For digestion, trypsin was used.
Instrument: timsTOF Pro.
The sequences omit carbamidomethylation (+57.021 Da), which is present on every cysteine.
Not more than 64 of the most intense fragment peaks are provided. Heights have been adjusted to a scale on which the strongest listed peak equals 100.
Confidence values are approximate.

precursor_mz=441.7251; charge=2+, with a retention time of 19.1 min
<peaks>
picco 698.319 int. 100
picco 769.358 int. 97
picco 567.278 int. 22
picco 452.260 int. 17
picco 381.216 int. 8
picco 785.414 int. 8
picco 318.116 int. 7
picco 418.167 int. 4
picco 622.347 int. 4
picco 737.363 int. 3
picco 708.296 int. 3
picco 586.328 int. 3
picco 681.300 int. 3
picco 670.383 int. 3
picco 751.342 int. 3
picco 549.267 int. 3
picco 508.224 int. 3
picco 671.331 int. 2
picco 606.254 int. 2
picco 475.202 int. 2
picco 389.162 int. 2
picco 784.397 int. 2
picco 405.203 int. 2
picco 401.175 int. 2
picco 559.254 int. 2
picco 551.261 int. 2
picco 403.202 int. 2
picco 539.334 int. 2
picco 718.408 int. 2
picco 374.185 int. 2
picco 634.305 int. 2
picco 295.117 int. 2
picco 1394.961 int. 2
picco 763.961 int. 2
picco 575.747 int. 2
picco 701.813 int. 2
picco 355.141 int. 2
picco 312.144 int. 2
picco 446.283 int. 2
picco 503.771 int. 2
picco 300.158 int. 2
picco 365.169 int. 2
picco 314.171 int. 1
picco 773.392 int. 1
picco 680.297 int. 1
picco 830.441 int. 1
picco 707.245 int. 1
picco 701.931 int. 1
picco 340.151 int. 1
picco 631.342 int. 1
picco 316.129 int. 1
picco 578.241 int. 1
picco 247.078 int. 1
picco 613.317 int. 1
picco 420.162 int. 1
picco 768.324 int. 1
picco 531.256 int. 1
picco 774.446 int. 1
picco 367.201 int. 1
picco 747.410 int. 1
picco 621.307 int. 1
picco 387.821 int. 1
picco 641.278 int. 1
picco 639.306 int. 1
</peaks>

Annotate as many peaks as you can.
381.216 is y3+, 567.278 is y5+, 698.319 is y6+, 769.358 is y7+, 549.267 is y5-H2O+, 680.297 is y6-H2O+, 681.300 is y6-NH3+, 751.342 is y7-H2O+

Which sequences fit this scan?
IAMDAFSK
Match probability: 95%

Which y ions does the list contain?
y3, y5, y6 and y7.

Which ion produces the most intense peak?
Ion: y6+. m/z: 698.319. Corresponds to the last 6 residues (MDAFSK), charge 1+.

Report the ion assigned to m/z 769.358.
The m/z 769.358 peak is y7+, meaning the last 7 residues (AMDAFSK), charge 1+.